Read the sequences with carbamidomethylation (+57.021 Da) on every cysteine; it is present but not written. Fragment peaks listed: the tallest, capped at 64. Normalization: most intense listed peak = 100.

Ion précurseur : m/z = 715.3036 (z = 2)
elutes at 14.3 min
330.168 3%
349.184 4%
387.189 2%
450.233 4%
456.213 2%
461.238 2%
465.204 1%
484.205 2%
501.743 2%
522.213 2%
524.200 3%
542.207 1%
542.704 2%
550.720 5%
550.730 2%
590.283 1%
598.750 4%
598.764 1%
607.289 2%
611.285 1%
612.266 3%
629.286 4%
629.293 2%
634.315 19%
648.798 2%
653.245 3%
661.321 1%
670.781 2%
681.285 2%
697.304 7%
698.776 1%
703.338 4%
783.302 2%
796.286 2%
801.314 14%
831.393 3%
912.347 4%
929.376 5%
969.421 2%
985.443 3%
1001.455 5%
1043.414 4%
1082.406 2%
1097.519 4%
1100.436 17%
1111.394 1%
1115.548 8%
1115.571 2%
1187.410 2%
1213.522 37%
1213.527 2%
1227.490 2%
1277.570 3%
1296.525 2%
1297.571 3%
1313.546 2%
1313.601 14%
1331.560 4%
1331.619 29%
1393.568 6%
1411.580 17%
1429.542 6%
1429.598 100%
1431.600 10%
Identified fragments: {"precursor": 1429.598, "y11": 1213.522, "y6": 634.315, "y10": 1100.436, "y7": 801.314, "y11-H3PO4": 1115.548, "y10++": 550.720, "y8": 929.376, "b6": 629.286, "y7-H3PO4": 703.338, "y3": 349.184, "y11-NH3++": 598.750, "y4": 450.233, "y9": 1043.414, "y8-NH3": 912.347, "b6-NH3": 612.266, "y8-H3PO4": 831.393, "b3": 330.168, "b4": 387.189, "b7": 796.286, "y9++": 522.213, "y7-H2O": 783.302, "b5-NH3": 484.205, "b6-H2O": 611.285, "y10-NH3++": 542.207}
Rank 1: SELGNQS[Phospho]PSTSSR
Reliability: firm
Elemental formula: C52H89N18O27P
Error: +3.1 ppm
Matched intensity: 62%
Backbone bonds with an ion: 8 of 12
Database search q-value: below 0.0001
Species: Homo sapiens
Observed mass: 1428.593 Da

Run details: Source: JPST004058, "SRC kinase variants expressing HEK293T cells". The sample was prepared from Homo sapiens. The sample: strain: HEK293T; material: cell lysate; extract: TiO2 phosphopeptide enrichment; genotype: GFP only (control). Proteins were cut into peptides with trypsin.